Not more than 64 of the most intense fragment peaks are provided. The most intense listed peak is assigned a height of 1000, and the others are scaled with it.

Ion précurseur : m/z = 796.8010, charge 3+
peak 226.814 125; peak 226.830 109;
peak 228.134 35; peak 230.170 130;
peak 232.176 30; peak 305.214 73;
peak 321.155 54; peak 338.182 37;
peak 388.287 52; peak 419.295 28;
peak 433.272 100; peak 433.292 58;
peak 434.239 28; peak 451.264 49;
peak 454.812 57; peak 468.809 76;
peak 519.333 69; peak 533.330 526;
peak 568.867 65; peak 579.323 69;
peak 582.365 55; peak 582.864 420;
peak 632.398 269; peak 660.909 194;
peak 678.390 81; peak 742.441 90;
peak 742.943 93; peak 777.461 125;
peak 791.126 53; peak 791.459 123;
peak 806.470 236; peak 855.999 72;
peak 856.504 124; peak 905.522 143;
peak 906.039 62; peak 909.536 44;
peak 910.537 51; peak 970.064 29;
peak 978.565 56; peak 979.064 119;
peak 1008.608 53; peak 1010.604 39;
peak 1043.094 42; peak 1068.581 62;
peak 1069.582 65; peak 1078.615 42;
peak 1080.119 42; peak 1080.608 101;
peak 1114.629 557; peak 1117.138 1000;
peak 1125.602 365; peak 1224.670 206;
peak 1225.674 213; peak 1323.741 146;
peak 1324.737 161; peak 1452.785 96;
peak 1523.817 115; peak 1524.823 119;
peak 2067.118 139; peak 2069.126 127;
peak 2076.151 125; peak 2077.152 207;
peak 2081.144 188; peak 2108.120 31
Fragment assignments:
- y2, 338.18
- y3, 451.26
- y4, 579.32
- y5, 678.39
- y6, 777.46
- y7, 905.52
- y8, 1068.58
- y9, 1125.60
- y10, 1224.67
- y11, 1323.74
- y12, 1452.79
- y13, 1523.82
- y14(2+), 978.57
- b1, 433.27
- b2(2+), 433.29
- b3(2+), 468.81
- b4(2+), 533.33
- b5(2+), 582.86
- b6(2+), 632.40
- b7(2+), 660.91
- b8(2+), 742.44
- b9(2+), 806.47
- b10(2+), 856.00
- y2-17, 321.16
- y3-17, 434.24
- precursor-17(3+), 791.13
- int. QV, 228.13
- intact tag, 305.21
- b8(2+) iso1, 742.94
- precursor-17(3+) iso1, 791.46
- b10(2+) iso1, 856.50
- y14(2+) iso1, 979.06
- y8 iso1, 1069.58
- y10 iso1, 1225.67
- y11 iso1, 1324.74
- y13 iso1, 1524.82
Possible peptides:
- [TMTpro]-QK[TMTpro]AEVVGYQVVQIYR, secure
Theoretical neutral mass: 2387.3822 Da
Precursor error: -0.4 ppm
Cleavages seen: 13 of 14
Protein match: Type II secretion system protein GspG C-terminal domain-containing protein (Bd0224, Q6MR74)
Residues: 69-83
Species: Bdellovibrio bacteriovorus
Measured neutral mass: 2387.381 Da
Residues whose order the peaks leave open: Y14-R15

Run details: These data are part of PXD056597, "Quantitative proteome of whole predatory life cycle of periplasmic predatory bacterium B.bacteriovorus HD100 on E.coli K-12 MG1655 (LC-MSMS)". The sample comes from Bdellovibrio bacteriovorus HD100. Recorded for this sample: strain: HD100 and K-12 MG1655; material: cell pellet; genotype: wild type; medium: Ca/HEPES buffer. The peptides result from digestion with trypsin. Data were collected on Orbitrap Fusion Lumos.